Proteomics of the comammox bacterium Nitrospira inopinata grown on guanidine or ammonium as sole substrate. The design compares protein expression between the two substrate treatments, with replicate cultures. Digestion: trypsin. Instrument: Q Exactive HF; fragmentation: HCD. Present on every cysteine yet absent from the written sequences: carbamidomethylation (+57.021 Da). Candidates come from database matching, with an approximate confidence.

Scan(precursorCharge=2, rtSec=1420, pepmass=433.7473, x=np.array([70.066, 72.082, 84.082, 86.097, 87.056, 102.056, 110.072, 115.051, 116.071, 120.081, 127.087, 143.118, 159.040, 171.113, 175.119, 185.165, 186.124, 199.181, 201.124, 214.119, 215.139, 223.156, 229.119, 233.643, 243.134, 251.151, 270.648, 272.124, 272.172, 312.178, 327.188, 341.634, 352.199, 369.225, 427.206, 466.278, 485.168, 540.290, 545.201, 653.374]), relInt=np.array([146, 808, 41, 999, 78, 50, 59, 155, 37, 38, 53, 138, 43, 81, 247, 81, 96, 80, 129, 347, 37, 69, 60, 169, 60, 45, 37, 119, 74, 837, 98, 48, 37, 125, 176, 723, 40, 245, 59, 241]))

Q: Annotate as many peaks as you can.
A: y1 +R (175.12); y2 +H (312.18); y3 +D (427.21); y4 +I (540.29); y4++ (270.65); y5 +L (653.37); y5++ (327.19); b1 +(carb)-A (115.05); b2 +V (214.12); a1 (87.06); a2 (186.12); int(ID-CO) (201.12); int(ID) (229.12); imm V (72.08); imm L/I (86.10); imm H (110.07)

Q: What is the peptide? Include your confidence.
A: (carb)-AVLIDHR [85%]

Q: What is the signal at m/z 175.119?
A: The m/z 175.119 peak is y1, meaning the last residue (R), charge 1+.